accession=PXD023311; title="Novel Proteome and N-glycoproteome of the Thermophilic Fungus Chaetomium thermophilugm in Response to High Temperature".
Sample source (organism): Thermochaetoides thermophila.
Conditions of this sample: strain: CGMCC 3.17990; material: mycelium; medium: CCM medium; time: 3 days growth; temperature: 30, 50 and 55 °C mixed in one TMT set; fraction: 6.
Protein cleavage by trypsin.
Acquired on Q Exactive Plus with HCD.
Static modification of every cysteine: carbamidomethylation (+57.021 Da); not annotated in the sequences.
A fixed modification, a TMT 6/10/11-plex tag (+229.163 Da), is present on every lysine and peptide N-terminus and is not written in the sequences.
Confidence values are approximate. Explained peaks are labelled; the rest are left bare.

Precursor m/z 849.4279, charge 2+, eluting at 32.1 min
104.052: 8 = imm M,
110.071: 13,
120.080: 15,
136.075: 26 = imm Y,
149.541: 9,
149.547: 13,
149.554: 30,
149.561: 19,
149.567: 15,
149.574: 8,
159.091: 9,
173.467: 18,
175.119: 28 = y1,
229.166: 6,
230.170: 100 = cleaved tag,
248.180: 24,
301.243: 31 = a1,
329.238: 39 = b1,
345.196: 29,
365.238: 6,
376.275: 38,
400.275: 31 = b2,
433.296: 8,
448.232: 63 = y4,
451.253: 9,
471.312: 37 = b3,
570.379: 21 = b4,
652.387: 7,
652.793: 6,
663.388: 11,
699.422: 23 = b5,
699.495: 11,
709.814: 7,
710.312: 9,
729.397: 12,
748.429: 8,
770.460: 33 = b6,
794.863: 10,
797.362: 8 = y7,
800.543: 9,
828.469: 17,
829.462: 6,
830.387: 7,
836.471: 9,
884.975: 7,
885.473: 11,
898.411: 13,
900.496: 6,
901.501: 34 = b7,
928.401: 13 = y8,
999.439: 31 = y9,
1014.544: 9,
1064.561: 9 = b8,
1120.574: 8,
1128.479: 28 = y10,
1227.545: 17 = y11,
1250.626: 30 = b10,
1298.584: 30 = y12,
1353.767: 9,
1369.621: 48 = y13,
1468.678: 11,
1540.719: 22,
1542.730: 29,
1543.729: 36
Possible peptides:
- VAAVEAMYADMAAR | firm, 99%
Mods: only the fixed ones | Elemental formula: C70[13C]4H121N18[15N]O22S2 | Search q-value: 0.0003 | Source protein: 60S ribosomal protein L20 (CTHT_0056900, G0SCE2) | Protein positions: 100-113